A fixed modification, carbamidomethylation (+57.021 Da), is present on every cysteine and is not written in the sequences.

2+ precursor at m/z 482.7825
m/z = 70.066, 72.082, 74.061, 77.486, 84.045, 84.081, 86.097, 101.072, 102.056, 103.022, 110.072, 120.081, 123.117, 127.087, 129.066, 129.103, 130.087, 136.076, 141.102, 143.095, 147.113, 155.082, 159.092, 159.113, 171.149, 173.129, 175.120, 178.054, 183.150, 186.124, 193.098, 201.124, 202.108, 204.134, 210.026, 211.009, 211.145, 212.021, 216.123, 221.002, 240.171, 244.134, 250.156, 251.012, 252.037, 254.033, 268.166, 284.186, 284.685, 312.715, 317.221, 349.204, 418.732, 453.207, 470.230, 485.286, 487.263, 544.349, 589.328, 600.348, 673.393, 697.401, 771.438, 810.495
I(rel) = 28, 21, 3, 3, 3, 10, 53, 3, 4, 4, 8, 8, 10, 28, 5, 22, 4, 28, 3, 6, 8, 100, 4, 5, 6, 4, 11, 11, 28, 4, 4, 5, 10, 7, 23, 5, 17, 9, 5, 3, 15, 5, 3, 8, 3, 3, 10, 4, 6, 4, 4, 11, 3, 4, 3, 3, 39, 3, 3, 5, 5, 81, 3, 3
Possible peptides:
  GPIPLPTNR (prob. 0.98)
Molecular formula: C43H73N13O12
Calculated mass: 963.5502 Da
Error: +0.3 ppm
Explained intensity: 58%
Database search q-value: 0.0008
Residues the ladder does not order: G1-P2, P6-N8
Identified fragments: 175.120 y1 | 487.263 y4 | 244.134 y4 2+ | 600.348 y5 | 697.401 y6 | 349.204 y6 2+ | 155.082 b2 | 268.166 b3 | 250.156 b3-H2O | 127.087 a2 | 240.171 a3 | 183.150 internal-PI-CO | 211.145 internal-PI | 70.066 imm(P) | 74.061 imm(T) | 86.097 imm(L/I)

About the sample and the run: Peptides were generated by digestion with trypsin. The instrument in this experiment was Q Exactive HF-X; ions were fragmented by HCD.